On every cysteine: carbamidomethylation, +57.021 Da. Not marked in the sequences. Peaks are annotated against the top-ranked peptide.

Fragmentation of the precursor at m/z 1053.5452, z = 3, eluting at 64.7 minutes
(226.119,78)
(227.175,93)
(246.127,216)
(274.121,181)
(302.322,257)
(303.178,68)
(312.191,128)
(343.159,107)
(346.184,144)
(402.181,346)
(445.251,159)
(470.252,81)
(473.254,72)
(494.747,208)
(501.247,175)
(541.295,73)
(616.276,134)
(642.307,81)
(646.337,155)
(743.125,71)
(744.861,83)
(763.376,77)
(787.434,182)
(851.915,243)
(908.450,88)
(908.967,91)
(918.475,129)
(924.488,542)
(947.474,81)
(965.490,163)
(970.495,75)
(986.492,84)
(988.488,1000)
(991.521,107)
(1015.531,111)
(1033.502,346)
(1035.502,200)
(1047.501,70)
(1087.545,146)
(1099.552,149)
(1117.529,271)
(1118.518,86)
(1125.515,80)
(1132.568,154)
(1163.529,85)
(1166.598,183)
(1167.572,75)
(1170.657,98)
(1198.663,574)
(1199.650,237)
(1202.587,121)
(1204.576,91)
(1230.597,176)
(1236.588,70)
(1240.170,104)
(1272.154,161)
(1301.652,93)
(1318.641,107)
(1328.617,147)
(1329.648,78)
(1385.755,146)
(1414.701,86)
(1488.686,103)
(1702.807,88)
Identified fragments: 246.127 a(2), 274.121 b(2), 343.159 internal QVD, 402.181 b(3), 473.254 a(4), 494.747 y(8)^2, 501.247 b(4), 616.276 b(5), 763.376 y(6), 851.915 b(14)^2, 908.450 b(15)^2, 924.488 y(8)-CH4SO, 988.488 y(8), 1117.529 y(9), 1163.529 b(9), 1230.597 y(10), 1240.170 y(21)-CH4SO^2, 1272.154 y(21)^2, 1702.807 b(14)
Best candidate: CLQVDPMYRPSILELLLEPQINDVM[+15.9949]R (90%)
Matched intensity: 42%

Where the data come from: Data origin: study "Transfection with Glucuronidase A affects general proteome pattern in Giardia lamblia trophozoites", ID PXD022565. Sample species: Giardia duodenalis assemblage B. Conditions of this sample: strain: WBC6; material: trophozoites; genotype: wild type (untransfected); medium: modified TYI-S-33. Enzymatic digestion was performed using trypsin. Instrument: Q Exactive HF (fragmentation by HCD).